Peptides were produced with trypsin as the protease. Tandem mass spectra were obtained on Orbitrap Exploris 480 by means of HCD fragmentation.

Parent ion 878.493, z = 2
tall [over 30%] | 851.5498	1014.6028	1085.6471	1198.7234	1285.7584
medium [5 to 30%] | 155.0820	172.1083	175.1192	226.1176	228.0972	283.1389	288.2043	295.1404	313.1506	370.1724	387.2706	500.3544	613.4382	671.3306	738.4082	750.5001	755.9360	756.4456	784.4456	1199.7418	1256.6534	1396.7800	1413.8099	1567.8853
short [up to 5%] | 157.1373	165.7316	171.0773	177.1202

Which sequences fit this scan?
STGPQSLAYTHLIVIR
Estimated confidence: 0.99
Also possible: none found

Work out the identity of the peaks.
[(1085.6471, "y9"), (1014.6028, "y8"), (1285.7584, "y11"), (851.5498, "y7"), (1198.7234, "y10"), (226.1176, "internal PQ"), (750.5001, "y6"), (175.1192, "y1"), (387.2706, "y3"), (613.4382, "y5"), (283.1389, "internal GPQ"), (784.4456, "y14++"), (1413.8099, "y12"), (313.1506, "internal PQS"), (500.3544, "y4"), (370.1724, "internal GPQS"), (1396.7800, "y12-NH3"), (288.2043, "y2"), (155.0820, "internal GP"), (755.9360, "y13++"), (228.0972, "b3-H2O"), (295.1404, "internal PQS-H2O"), (1567.8853, "y14"), (671.3306, "b7"), (171.0773, "b2-H2O")]

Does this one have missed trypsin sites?
None were missed.